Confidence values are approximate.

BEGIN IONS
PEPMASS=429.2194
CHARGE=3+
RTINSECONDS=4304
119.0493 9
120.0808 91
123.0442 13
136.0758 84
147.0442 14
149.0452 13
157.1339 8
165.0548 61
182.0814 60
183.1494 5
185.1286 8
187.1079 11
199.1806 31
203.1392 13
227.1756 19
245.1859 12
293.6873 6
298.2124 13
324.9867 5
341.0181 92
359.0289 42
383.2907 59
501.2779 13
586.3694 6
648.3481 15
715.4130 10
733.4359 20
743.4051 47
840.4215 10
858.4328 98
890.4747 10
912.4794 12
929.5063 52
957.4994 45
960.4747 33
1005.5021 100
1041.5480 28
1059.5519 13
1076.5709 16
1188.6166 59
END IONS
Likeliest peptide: RTKDIEDVFY - secure
Elemental formula: C58H88N14O19
Monoisotopic mass: 1284.6350 Da
Precursor mass error: +1.1 ppm
Share of listed intensity explained: 41%
Bond coverage: 5 of 9
Organism: Homo sapiens
What each peak is:
* 182.0814 = y1
* 501.2779 = b4
* 743.4051 = b6
* 858.4328 = b7
* 957.4994 = b8
* 840.4215 = b7-18
* 715.4130 = a6
* 929.5063 = a8
* 120.0808 = immonium F
* 136.0758 = immonium Y

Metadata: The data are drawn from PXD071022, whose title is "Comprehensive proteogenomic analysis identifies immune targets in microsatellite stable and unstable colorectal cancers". The material is from Homo sapiens. Conditions of this sample: material: primary tumor tissue (colon); clinical group: colorectal adenocarcinoma; extract: HLA class I peptides (W6/32 immunoprecipitation). The peptides were measured without protease digestion. Data acquired on Orbitrap Ascend.